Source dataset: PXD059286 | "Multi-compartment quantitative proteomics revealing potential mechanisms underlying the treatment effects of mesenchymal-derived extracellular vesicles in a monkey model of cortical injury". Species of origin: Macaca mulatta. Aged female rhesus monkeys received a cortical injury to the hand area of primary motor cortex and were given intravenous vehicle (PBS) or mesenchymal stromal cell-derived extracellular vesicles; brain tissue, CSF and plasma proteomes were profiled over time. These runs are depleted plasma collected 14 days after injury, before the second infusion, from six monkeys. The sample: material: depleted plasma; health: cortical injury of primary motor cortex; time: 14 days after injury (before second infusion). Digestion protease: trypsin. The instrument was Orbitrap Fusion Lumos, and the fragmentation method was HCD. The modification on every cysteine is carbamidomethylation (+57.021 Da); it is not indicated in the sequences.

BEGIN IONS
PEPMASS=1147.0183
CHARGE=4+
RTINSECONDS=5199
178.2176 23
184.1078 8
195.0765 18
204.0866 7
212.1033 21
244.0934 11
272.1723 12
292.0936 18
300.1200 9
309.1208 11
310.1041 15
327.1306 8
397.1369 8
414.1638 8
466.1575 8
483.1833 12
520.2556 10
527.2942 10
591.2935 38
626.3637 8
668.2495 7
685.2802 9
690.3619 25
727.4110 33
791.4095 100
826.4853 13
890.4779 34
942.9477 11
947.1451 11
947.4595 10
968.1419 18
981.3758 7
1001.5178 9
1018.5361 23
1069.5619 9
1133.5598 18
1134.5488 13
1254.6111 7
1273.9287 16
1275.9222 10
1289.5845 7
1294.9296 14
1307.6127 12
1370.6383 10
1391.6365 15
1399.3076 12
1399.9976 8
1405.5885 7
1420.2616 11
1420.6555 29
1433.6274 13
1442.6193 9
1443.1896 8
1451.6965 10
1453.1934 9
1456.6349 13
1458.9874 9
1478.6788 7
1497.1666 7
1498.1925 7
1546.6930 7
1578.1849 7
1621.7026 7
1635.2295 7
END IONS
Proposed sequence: NPDSSTTGPWCYTTDPTVRREECSIPVCGQDQVTVAM[+15.9949]TPR (probable, 90%)
Molecular formula: C189H298N56O69S4; Precursor mass error: +0.6 ppm; Explained intensity: 61%; Precursor neutral mass: 4584.044 Da
Identified fragments:
791.4095 → y7
591.2935 → y5
890.4779 → y8
727.4110 → y7-64
690.3619 → y6
1018.5361 → y9
212.1033 → b2
1133.5598 → y10
968.1419 → y25^3+
195.0765 → b2-17
310.1041 → b3-17
1294.9296 → y33^3+
826.4853 → y8-64
272.1723 → y2
483.1833 → b5-18
244.0934 → internal-QD
309.1208 → b3-18
527.2942 → y5-64
1275.9222 → y32^3+
520.2556 → y4
1451.6965 → y25^2+
1069.5619 → y10-64
300.1200 → internal-PDS
1001.5178 → y9-17
685.2802 → b7-18
327.1306 → b3
397.1369 → b4-17
184.1078 → a2
414.1638 → b4
626.3637 → y6-64
1443.1896 → y25-17^2+
1478.6788 → y13